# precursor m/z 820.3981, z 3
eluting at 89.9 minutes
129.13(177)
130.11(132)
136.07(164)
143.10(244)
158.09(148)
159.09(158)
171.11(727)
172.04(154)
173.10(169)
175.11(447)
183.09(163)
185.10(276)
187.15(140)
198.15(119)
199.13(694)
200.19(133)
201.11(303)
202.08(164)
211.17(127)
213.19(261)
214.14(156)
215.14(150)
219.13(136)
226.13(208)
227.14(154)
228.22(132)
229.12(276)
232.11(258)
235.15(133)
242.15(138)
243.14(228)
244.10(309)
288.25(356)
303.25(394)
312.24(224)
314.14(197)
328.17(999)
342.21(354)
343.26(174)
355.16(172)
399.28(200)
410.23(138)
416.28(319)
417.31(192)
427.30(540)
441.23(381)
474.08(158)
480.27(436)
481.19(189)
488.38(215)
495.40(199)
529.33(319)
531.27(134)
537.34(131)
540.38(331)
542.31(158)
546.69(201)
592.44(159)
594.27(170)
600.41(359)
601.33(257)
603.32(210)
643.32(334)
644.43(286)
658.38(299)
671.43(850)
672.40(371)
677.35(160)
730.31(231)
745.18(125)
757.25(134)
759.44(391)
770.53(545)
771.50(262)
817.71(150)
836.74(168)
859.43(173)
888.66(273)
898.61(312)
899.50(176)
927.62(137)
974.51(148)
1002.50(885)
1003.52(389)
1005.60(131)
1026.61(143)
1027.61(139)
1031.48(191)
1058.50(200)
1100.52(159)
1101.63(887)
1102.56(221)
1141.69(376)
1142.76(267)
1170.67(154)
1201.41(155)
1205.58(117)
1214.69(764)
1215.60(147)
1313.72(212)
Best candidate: HGDAVYSEDGSTVDQQVAALLAGR - 99%
Modified residues: none
Molecular formula: C103H163N31O39
Monoisotopic mass: 2458.1724 Da
Cleavages seen: 17 of 23
From protein: CinA-like protein (cinA, A0QY28)
Residues: 261-284
Measured neutral mass: 2458.172 Da
Order taken from the database: H1-V5, S11-V13
Fragment ions: y1+ = 175.11; y2+ = 232.11; y3+ = 303.25; y4+ = 416.28; y5+ = 529.33; y6+ = 600.41; y7+ = 671.43; y8+ = 770.53; y9+ = 898.61; y10+ = 1026.61; y11+ = 1141.69; b5+ = 480.27; b6+ = 643.32; b7+ = 730.31; b8+ = 859.43; b9+ = 974.51; b10+ = 1031.48; y1-NH3+ = 158.09; y4-NH3+ = 399.28; imm. Y = 136.07; b5+ isotope = 481.19; y7+ isotope = 672.40; y8+ isotope = 771.50; y9+ isotope = 899.50; y11+ isotope = 1142.76

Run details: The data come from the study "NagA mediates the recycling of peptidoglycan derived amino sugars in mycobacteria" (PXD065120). The sample analysed here came from Mycolicibacterium smegmatis. The sample: material: whole cells; medium: Middlebrook 7H9; time: mid-exponential phase (OD600 0.8); genotype: wild type. Cleaved with trypsin. Analysis was carried out on Orbitrap Fusion. Fragment masses are of low resolution, good to about 0.5 m/z.